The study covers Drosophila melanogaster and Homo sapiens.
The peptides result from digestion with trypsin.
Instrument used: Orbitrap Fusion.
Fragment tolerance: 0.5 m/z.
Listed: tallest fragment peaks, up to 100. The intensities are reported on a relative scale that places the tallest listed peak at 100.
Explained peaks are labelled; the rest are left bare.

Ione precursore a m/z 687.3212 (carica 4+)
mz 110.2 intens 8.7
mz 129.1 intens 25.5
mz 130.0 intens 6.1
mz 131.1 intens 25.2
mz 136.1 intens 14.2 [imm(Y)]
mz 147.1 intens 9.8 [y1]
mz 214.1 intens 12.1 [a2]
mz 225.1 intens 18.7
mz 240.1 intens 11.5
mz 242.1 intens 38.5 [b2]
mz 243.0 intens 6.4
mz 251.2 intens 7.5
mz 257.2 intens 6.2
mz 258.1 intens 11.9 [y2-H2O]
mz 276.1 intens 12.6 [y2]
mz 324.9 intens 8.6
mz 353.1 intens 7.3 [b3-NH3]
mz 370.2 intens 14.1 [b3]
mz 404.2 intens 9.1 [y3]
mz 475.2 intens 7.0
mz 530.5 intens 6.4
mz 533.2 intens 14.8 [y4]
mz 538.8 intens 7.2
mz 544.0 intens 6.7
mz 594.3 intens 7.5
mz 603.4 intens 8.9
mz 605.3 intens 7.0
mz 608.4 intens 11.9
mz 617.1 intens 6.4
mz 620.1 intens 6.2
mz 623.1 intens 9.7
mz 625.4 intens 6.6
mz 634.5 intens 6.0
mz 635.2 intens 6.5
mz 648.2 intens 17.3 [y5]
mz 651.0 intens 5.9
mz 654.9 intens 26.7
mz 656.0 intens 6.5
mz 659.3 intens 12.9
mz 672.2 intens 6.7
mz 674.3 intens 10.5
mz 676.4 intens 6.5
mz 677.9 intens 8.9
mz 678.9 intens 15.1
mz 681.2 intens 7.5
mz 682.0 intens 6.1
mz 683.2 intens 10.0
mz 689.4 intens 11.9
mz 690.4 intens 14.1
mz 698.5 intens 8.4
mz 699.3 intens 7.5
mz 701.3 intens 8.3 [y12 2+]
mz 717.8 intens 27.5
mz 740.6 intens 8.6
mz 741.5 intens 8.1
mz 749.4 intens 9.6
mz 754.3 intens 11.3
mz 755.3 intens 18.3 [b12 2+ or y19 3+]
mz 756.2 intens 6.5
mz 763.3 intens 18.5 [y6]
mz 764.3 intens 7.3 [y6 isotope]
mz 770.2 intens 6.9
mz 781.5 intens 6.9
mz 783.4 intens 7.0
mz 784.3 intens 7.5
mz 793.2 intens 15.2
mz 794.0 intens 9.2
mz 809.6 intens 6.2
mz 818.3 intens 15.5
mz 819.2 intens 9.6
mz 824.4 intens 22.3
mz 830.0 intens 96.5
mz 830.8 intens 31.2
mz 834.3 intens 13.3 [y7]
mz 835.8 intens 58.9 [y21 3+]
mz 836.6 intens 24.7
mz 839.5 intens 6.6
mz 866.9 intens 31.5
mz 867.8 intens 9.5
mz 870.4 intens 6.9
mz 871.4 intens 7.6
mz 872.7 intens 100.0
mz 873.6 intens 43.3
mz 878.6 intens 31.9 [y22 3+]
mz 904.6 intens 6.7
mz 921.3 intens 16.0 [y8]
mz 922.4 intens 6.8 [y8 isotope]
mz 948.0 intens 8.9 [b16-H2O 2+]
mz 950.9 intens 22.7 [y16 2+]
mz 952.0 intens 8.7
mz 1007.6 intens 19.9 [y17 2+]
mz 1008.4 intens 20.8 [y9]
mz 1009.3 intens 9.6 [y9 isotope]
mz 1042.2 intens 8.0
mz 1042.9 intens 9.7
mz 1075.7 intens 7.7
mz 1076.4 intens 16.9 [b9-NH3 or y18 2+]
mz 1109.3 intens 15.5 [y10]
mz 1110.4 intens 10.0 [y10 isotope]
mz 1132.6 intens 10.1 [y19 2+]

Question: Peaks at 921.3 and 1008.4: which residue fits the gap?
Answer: Peak-to-peak difference 87.1; matches serine (S), residue mass 87.0.

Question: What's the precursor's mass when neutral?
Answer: The value is 2745.256 Da, the product of (m/z − 1.00728) and 4.

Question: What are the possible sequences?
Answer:
- IQQLLHIC(cam)SDHYETSSADDEKEK [firm]

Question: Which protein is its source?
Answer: 26S proteasome non-ATPase regulatory subunit 2 (Rpn1, Q9VW54, Drosophila melanogaster), residues 610 to 632.

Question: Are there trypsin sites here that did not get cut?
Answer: 1 found, after K21.

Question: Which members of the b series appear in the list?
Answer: b2 and b3.

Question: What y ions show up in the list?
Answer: y1, y2, y3, y4, y5, y6, y7, y8, y9, y10, y12, y16, y17, y19, y21 and y22.